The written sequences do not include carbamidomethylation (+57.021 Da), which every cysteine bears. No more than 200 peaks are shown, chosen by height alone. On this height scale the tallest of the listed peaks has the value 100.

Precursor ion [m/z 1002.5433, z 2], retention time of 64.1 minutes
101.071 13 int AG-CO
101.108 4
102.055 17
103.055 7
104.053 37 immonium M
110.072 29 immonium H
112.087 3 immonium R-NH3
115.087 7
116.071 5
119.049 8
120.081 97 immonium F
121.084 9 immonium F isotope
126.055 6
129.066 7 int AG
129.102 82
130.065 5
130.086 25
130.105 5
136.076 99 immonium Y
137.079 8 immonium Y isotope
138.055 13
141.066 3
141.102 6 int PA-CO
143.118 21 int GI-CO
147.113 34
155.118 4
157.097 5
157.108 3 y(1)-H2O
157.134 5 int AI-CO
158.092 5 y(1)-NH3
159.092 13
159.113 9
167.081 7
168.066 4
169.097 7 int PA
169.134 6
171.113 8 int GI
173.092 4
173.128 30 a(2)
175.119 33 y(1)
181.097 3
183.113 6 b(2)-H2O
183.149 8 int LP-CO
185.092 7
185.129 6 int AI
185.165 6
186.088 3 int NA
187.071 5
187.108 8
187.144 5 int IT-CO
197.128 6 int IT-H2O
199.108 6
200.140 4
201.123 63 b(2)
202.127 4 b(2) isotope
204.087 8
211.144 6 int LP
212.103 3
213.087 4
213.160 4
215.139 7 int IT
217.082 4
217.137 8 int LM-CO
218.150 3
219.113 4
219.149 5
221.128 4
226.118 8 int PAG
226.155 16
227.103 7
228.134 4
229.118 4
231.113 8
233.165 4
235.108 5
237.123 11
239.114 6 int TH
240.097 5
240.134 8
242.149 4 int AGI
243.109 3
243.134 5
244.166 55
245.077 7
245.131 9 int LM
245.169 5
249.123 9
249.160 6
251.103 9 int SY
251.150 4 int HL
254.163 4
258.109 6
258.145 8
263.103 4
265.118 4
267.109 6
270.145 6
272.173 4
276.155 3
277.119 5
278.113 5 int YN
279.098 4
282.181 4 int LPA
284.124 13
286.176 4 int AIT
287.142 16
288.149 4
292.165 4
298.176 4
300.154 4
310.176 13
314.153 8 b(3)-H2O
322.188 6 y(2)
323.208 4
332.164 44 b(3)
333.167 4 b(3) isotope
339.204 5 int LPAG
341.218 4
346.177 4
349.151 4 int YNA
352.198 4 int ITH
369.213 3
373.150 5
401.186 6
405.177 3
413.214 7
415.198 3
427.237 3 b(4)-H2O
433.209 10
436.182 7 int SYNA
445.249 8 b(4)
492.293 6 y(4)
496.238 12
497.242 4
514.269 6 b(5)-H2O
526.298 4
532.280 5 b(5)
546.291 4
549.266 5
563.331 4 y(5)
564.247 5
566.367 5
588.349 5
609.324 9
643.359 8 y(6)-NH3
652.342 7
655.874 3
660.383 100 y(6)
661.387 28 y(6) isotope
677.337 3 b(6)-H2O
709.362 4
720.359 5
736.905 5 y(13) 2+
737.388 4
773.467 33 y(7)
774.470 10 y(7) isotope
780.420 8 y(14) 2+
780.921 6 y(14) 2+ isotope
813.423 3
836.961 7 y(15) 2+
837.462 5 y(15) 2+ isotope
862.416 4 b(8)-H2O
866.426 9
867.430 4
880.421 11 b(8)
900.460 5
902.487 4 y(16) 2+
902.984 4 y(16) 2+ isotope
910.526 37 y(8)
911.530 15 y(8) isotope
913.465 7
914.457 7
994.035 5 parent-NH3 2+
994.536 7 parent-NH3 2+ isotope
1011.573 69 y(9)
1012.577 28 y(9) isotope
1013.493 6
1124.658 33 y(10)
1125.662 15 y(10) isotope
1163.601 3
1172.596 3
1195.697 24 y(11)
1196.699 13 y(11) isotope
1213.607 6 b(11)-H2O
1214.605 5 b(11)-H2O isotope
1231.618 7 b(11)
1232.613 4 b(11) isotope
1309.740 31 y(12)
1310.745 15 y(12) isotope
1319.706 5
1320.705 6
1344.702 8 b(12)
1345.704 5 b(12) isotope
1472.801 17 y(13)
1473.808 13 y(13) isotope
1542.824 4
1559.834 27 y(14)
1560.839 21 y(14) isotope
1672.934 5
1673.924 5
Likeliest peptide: SLMLSYNAITHLPAGIFR
Reliability: 0.99
Runners-up: nothing close
PTMs: none
Elemental formula: C92H146N24O24S
Calculated mass: 2003.0663 Da
Share of listed intensity explained: 62%
Residues whose order the peaks leave open: S1-L2, G15-I16

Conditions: Organisms in this study: Homo sapiens and Mycobacterium tuberculosis H37Rv. The sample: material: exhaled breath condensate; extract: total protein, trypsin digest. Proteins were subjected to digestion with trypsin. Instrument | Q Exactive HF-X.